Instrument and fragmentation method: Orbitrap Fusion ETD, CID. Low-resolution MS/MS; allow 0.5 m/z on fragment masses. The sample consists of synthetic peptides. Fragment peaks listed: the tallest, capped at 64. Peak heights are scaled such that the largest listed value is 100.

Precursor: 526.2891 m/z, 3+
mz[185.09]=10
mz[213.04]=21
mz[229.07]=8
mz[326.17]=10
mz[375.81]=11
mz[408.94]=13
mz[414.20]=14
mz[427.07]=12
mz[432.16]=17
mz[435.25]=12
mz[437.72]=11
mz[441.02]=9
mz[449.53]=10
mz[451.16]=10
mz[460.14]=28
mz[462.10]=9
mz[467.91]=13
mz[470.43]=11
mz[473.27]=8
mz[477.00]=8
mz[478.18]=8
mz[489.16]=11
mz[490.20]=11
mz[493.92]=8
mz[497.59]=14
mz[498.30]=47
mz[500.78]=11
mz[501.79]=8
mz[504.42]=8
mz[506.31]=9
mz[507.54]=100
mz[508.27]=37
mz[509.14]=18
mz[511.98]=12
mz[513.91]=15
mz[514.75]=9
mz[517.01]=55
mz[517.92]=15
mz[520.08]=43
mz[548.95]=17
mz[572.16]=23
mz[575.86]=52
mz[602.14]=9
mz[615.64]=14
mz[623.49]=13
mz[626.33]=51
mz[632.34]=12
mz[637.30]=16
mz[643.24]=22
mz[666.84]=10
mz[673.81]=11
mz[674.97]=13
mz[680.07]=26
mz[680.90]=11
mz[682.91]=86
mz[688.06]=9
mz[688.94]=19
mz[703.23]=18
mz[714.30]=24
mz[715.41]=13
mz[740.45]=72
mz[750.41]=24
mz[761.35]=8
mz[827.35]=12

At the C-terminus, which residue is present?
Lysine, symbol K.

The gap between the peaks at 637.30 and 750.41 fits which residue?
Here the gap is 113.11, a match for leucine or isoleucine (L/I) with its residue mass of 113.08.

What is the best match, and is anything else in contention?
1. PDITPIILAAHC[Carbamidomethyl]QK, secure

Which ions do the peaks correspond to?
y3 435.25 | y4 572.16 | y5 643.24 | y6 714.30 | y7 827.35 | y7++ 414.20 | y10++ 575.86 | y11++ 626.33 | y12++ 682.91 | y13++ 740.45 | b2 213.04 | b3 326.17 | b6 637.30 | b7 750.41 | b7++ 375.81 | b9++ 467.91 | a2 185.09 | y6 isotope 715.41

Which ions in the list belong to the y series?
y3, y4, y5, y6, y7, y10, y11, y12 and y13.

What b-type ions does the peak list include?
b2, b3, b6, b7 and b9.

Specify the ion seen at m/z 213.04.
It is b2 at m/z 213.04: the first 2 residues (PD), charge 1+.